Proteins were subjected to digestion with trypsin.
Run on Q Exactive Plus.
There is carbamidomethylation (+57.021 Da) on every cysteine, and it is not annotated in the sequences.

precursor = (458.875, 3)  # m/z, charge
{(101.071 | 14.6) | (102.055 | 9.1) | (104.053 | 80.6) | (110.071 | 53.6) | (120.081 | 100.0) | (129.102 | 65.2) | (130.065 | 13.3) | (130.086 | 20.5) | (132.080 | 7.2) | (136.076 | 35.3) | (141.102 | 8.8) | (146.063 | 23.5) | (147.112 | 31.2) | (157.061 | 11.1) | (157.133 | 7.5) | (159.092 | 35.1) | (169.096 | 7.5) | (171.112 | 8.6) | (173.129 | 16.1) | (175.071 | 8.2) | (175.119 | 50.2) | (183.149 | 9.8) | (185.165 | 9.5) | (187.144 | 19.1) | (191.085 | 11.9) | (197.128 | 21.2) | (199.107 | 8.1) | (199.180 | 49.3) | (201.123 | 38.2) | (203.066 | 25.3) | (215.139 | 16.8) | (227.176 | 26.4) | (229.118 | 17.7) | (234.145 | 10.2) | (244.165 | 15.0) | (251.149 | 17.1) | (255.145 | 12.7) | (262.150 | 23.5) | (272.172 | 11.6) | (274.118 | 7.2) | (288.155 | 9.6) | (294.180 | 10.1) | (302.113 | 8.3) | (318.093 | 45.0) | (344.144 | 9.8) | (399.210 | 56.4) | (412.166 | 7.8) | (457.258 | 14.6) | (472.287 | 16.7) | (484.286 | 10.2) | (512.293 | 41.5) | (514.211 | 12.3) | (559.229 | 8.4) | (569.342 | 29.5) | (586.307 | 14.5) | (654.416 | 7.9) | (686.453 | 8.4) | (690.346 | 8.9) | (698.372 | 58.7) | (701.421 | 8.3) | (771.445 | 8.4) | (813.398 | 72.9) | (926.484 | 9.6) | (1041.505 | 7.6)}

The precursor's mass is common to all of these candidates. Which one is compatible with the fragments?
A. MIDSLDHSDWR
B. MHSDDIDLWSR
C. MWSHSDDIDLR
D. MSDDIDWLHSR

D fits best. Totals of matched b and y ions: 1 for A, 2 for B, 1 for C and 8 for D.

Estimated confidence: 99%
Marked peaks:
- Imm-M, 104.053
- Imm-H, 110.071
- Imm-W, 159.092
- y(1), 175.119
- a(2), 191.085
- y(2), 262.150
- SDD internal, 318.093
- DDI internal, 344.144
- y(3), 399.210
- y(4), 512.293
- y(5), 698.372
- y(6), 813.398
- y(7), 926.484
- y(8), 1041.505